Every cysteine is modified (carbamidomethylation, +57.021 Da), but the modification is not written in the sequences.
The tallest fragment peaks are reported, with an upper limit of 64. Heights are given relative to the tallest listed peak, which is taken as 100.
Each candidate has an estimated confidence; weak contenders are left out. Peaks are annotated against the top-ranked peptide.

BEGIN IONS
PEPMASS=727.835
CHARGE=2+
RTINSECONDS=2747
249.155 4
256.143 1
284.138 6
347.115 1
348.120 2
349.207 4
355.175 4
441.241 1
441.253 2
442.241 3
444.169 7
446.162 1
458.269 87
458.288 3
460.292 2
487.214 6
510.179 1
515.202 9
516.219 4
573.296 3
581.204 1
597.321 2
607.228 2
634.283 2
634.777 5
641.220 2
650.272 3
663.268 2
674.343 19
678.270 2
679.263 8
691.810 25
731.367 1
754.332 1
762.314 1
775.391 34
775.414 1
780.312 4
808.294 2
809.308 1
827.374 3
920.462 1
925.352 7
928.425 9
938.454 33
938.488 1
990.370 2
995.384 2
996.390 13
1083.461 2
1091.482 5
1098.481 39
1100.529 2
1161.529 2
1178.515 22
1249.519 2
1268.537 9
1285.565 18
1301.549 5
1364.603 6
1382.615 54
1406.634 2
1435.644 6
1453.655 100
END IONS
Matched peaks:
- y3 +TTK, 349.21
- y5 +TF, 597.32
- y7 +DD, 827.37
- y8 +T, 928.43
- y9 +Y, 1091.48
- y10 +S, 1178.52
- a2, 249.16
Candidate peptides:
* YISYTDDTFTTK, probability 0.90
Modifications: none
Molecular formula: C66H95N13O24
Intensity explained: 8%
Backbone bonds with an ion: 6 of 11
Observed mass: 1453.655 Da
Likely co-fragmented peptide: APWCYTTDPSVR, charge 2, m/z 726.83; its peaks: b3 355.18, y4 458.27, b4 515.20, y5 573.30, y6 674.34, b5 678.27, y7 775.39, y8 938.45, b8 995.38, y9 1098.48

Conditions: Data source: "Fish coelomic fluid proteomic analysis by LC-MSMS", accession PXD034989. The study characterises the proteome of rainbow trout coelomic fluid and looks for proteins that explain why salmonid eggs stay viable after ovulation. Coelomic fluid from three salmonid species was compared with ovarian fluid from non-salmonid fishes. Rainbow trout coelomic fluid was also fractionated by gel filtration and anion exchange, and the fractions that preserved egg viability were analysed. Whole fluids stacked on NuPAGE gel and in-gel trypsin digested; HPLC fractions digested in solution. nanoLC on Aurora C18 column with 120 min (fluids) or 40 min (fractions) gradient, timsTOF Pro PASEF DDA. Digest: trypsin. Run on timsTOF Pro.